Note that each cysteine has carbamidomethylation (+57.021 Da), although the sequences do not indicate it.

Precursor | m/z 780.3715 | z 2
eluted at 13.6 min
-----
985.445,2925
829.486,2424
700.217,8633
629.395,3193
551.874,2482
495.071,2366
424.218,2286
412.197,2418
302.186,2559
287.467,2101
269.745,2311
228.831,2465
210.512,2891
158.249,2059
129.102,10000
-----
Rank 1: KM(+15.99)GELATSGASSNYK
Probability: 60%
Observed mass: 1558.728 Da
What each peak is:
-----
985.445,2925 y10
829.486,2424 ?
700.217,8633 ?
629.395,3193 ?
551.874,2482 ?
495.071,2366 ?
424.218,2286 y3
412.197,2418 ?
302.186,2559 ?
287.467,2101 ?
269.745,2311 ?
228.831,2465 ?
210.512,2891 ?
158.249,2059 ?
129.102,10000 y1-H2O
-----

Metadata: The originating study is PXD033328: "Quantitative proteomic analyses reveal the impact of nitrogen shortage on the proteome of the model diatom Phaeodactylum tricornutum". Taxon: Phaeodactylum tricornutum. Experimental condition: strain: Pt1 CCMP2561; material: cells; time: 7 days. The proteins were cleaved with trypsin. Run on Q Exactive HF, fragmented with HCD.